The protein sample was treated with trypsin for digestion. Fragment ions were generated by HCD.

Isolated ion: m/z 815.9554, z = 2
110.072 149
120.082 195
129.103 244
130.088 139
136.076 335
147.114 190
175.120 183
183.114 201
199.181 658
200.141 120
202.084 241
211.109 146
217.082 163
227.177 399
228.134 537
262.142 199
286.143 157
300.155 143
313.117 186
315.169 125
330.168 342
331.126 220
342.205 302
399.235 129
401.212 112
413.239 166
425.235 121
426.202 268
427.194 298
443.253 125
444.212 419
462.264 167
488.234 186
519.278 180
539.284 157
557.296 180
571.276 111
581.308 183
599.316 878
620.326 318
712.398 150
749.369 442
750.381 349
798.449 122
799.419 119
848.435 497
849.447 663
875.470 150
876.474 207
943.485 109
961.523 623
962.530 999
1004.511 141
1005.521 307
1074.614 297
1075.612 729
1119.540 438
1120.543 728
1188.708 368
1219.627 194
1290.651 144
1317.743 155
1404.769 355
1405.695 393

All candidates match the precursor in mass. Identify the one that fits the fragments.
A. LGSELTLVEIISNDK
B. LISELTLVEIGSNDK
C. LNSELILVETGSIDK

C. Count the b and y ions that match: 2 for A, 4 for B and 13 for C.

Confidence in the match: confident, 99%
Assignments: 147.114 is y1, 262.142 is y2, 462.264 is y4, 519.278 is y5, 620.326 is y6, 749.369 is y7, 848.435 is y8, 961.523 is y9, 1074.614 is y10, 228.134 is b2, 315.169 is b3, 444.212 is b4, 557.296 is b5, 129.103 is y1-H2O, 130.088 is y1-NH3, 211.109 is b2-NH3, 426.202 is b4-H2O, 539.284 is b5-H2O, 200.141 is a2, 313.117 is internal-NSE-H2O, 330.168 is internal-SEL, 331.126 is internal-NSE, 342.205 is internal-LVE, 443.253 is internal-SELI